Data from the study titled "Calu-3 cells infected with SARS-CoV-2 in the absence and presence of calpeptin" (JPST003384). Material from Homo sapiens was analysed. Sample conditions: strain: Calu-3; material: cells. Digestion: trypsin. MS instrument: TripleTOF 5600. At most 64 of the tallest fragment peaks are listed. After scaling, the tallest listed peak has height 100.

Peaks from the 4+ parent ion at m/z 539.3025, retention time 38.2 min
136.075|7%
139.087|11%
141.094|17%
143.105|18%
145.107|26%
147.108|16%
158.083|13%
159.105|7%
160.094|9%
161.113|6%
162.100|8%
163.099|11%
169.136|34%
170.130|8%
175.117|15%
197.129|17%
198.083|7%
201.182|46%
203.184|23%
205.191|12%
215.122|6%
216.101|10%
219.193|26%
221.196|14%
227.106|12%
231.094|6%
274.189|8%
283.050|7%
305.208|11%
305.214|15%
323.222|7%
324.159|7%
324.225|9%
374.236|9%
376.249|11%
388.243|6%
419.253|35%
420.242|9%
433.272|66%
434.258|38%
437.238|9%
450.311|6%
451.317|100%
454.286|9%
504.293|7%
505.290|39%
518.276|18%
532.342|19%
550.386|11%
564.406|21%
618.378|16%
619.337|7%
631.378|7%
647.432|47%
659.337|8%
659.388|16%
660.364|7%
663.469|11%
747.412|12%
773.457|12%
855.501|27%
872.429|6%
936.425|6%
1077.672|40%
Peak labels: 451.317 -> y(1) +K[iTRAQ8plex] | 564.406 -> y(2) +L | 663.469 -> y(3) +V | 434.258 -> b(1) +[iTRAQ8plex]-E | 505.290 -> b(2) +A | 618.378 -> b(3) +L | 747.412 -> b(4) +E | 274.189 -> y(2)-NH3++ | 388.243 -> y(4)-NH3++ | 305.214 -> cleaved tag
Call: [iTRAQ8plex]-EALENANTNTEVLK[iTRAQ8plex], 99%
Modified residues: an iTRAQ 8-plex tag on the N-terminus and an iTRAQ 8-plex tag on K14
Chemical formula: C78[13C]14H156N24[15N]2O32
Calculated monoisotopic mass: 2153.1789 Da
Mass error: +0.9 ppm
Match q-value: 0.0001
Source protein: Charged multivesicular body protein 4b (CHMP4B, Q9H444)
Location: 94-107
Taxon: Homo sapiens
Stretches of unproven order: N5-E11